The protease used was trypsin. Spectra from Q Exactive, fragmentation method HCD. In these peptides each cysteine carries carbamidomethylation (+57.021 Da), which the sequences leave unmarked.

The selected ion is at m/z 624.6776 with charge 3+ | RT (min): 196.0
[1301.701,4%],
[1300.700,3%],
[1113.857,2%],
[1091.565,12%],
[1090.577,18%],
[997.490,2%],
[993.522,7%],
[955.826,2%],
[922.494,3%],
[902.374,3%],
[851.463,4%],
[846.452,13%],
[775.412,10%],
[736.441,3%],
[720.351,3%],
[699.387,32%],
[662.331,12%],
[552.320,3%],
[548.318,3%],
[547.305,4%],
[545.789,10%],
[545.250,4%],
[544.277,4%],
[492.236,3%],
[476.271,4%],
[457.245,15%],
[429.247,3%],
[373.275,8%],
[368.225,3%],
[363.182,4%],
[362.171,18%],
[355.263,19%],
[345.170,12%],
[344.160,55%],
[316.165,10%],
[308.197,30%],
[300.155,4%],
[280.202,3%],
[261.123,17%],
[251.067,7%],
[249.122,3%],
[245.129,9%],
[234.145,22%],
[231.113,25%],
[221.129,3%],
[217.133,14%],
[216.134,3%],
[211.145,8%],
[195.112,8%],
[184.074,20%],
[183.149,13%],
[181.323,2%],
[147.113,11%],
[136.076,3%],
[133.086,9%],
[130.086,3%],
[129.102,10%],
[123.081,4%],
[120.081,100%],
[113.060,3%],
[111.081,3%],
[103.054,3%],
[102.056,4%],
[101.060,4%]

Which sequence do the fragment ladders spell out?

The precursor is at m/z 624.6776, its charge is 3+, and its neutral mass is 1871.011 Da.

y series (read from the C-terminus; start 19.018, water plus a proton):
y1 147.113: +128.095 = K
y2 234.145: +87.032 = S
y3 363.182: +129.037 = E
y4 476.271: +113.089 = L/I
y5 547.305: +71.034 = A
y6 662.331: +115.026 = D
y7 775.412: +113.081 = L/I
y8 846.452: +71.040 = A
y9 993.522: +147.070 = F
y10 1090.577: +97.055 = P
y12 1300.700: +210.123 = a gap that fits L/I + P (order open)
Last y ion to MH+: 571.32 = a gap (residues unknown)

b ions: N-terminus first, starting mass one proton (1.007):
b2 261.123: +260.116 = a gap that fits L/I + M(+15.99), or P + Y (order open)
b3 362.171: +101.048 = T

b 362.171 plus y 1300.700 differs from the neutral mass plus two protons by 210.15 = a gap that fits L/I + P (order open)

The steps fix [260.116 Da]T[210.15 Da][210.123 Da]PFALDALESK, where a mass stands for residues that they leave open. L stands for leucine or isoleucine, which have the same mass.

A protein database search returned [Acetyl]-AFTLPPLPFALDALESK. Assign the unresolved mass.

[Acetyl]-AF accounts for the 260.116 gap (calc. 260.116).
LP accounts for the 210.15 gap (calc. 210.137).
PL accounts for the 210.123 gap (calc. 210.137).
The whole peptide comes to 1871.008 Da, against 1871.011 measured.

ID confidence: confident
Peak labels: 120.081: imm(F), 344.160: b3-H2O, 699.387: y13++, 308.197: int. LPP, 231.113: int. FT-H2O, 234.145: y2, 1090.577: y10, 362.171: b3, 261.123: b2, 457.245: b4-H2O, 217.133: int. PF-CO, 183.149: int. LP-CO, 846.452: y8, 662.331: y6, 345.170: y3-H2O, 147.113: y1, 129.102: y1-H2O, 545.789: y10++, 316.165: int. PFA, 775.412: y7, 245.129: int. PF, 195.112: int. PP, 211.145: int. LP, 993.522: y9, 300.155: int. ALD, 363.182: y3, 102.056: imm(E), 544.277: int. PFALD, 547.305: y5, 1301.701: y12 iso1, 476.271: y4, 429.247: int. LPFA, 221.129: int. FT-CO, 216.134: y2-H2O, 130.086: y1-NH3, 552.320: int. PPLPF, 249.122: int. FT, 1300.700: y12